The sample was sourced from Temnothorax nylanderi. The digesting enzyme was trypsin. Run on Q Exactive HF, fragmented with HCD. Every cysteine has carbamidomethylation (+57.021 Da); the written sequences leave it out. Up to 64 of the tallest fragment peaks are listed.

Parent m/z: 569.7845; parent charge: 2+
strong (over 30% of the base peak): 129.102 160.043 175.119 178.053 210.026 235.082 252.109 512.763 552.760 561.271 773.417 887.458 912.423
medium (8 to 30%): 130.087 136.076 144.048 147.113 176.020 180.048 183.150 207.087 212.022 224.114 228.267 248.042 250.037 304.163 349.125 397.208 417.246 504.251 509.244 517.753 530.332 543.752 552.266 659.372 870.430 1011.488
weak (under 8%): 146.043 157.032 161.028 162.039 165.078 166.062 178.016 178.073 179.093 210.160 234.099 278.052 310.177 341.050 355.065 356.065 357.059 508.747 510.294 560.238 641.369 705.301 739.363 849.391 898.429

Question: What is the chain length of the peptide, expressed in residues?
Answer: Length: 9 residues.

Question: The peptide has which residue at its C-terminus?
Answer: Arginine [R].

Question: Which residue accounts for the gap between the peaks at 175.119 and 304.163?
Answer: The residue mass of glutamate (E) is 129.043, which matches the gap of 129.044.

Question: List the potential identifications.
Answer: NHNNELLER (secure)

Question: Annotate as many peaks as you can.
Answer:
175.119  y1
304.163  y2
417.246  y3
530.332  y4
659.372  y5
773.417  y6
887.458  y7
512.763  y8^2
252.109  b2
870.430  y7-NH3
504.251  y8-NH3^2
234.099  b2-H2O
235.082  b2-NH3
349.125  b3-NH3
705.301  b6-NH3
224.114  a2
561.271  precursor-NH3^2

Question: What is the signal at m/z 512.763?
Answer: The peak at m/z 512.763 is y8^2: the last 8 residues (HNNELLER), charge 2+.

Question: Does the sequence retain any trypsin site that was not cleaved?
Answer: No, none.